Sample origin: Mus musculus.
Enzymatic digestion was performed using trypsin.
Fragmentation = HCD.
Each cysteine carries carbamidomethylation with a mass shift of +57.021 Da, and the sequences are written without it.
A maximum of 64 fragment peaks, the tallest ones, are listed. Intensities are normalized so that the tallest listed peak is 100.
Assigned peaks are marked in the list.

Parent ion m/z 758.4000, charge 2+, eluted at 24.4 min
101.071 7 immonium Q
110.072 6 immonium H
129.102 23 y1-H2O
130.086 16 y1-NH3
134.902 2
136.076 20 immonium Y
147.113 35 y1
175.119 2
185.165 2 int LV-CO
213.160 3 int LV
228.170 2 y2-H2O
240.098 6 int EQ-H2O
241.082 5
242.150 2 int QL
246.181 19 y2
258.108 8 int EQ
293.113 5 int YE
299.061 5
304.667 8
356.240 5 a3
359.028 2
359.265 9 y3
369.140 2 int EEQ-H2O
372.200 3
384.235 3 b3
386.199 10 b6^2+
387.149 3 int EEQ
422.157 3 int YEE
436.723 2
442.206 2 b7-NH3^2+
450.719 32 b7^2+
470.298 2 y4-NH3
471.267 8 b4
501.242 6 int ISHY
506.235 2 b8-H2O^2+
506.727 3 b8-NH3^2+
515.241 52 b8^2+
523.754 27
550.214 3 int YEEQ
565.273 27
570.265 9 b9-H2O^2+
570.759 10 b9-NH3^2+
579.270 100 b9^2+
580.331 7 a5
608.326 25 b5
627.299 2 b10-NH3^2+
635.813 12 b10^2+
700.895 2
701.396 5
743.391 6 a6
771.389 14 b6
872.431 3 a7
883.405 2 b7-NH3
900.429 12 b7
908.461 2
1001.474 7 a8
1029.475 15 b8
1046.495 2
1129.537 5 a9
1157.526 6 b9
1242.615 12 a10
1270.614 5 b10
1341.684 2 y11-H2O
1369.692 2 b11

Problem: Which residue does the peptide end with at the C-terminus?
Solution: K = lysine.

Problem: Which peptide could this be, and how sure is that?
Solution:
* RNISHYEEQLVK [very high]

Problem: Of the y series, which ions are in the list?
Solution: y1, y2 and y3.

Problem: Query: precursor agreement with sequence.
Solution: theoretical_mz=758.3993; error=+0.9 ppm.